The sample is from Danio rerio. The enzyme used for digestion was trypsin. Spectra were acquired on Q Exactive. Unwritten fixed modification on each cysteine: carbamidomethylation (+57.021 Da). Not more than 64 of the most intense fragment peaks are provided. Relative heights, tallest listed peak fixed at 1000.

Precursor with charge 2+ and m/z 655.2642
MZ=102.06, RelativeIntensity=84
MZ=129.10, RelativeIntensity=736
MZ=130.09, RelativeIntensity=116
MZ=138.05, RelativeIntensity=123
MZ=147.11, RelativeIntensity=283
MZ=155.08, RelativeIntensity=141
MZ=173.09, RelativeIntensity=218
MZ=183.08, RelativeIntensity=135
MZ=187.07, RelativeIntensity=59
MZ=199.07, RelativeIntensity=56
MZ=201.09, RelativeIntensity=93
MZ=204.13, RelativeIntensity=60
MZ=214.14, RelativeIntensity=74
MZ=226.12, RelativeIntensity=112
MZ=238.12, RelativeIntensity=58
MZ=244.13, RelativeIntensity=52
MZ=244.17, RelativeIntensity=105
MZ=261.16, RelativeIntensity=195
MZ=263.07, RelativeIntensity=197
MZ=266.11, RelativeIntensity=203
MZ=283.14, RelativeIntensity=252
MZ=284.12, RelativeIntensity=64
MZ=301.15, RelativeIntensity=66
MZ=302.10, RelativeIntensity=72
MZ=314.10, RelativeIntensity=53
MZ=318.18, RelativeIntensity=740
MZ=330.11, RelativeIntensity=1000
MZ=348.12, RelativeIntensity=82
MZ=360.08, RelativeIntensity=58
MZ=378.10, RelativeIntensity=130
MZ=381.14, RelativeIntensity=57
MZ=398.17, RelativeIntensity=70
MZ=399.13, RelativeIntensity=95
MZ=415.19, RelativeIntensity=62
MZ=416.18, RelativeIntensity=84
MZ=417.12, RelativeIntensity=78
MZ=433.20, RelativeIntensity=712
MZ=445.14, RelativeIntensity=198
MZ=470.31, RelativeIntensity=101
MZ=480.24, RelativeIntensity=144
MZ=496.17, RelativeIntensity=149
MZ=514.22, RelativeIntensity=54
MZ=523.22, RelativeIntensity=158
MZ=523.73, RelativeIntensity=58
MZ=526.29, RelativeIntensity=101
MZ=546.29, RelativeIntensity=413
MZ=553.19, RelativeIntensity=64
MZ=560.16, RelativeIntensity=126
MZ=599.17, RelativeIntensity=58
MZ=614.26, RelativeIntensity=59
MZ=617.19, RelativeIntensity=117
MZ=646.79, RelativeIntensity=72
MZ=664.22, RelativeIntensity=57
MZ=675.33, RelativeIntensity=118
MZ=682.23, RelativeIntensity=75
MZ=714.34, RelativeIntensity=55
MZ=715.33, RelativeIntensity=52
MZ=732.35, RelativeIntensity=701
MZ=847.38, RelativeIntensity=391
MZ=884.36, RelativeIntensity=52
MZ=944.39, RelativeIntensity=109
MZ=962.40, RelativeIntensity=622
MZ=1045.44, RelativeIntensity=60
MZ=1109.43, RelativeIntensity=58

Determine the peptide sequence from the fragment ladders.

Precursor m/z = 655.2642, charge = 2+, neutral mass = 1308.514 Da.

y series, read from the C-terminus, starting from water plus a proton (19.018):
y1 147.11: +128.09 = K
y2 261.16: +114.05 = N
y3 318.18: +57.02 = G
y4 433.20: +115.02 = D
y5 546.29: +113.09 = L/I
y6 675.33: +129.04 = E
y7 732.35: +57.02 = G
y8 847.38: +115.03 = D
y9 962.40: +115.02 = D
y10 1109.43: +147.03 = M(+15.99)
From the end of the y ladder to the whole peptide (MH+): 200.09 = a gap that fits A + E (order open)

b series (read from the N-terminus; start 1.007, a proton):
b2 201.09: +200.08 = a gap that fits A + E (order open)
b3 348.12: +147.03 = M(+15.99)

These singly charged ions give only part of the sequence: <gap 200.08>M[Oxidation]DDGELDGNK. Each L may be isoleucine.

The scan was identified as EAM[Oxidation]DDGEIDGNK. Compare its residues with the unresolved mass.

EA accounts for the 200.08 gap (calc. 200.080).
Calculated mass 1308.514 Da; observed 1308.514 Da.

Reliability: 0.99
Labelled peaks: y1 +K = 147.11, y2 +N = 261.16, y3 +G = 318.18, y4 +D = 433.20, y5 +I = 546.29, y6 +E = 675.33, y7 +G = 732.35, y8 +D = 847.38, y9 +D = 962.40, y10 +M[Oxidation] = 1109.43, b2 +EA = 201.09, b3 +M[Oxidation] = 348.12, y1-18 = 129.10, y1-17 = 130.09, y2-17 = 244.13, y3-17 = 301.15, y4-17 = 416.18, y7-18 = 714.34, y9-18 = 944.39, y10-64 = 1045.44, b2-18 = 183.08, b3-18 = 330.11, b4-18 = 445.14, b5-18 = 560.16, b6-18 = 617.19, a1 = 102.06, a2 = 173.09, int. GE = 187.07, int. M[Oxidation]D = 263.07, int. DGE = 302.10, int. M[Oxidation]DD = 378.10, int. DDGE = 417.12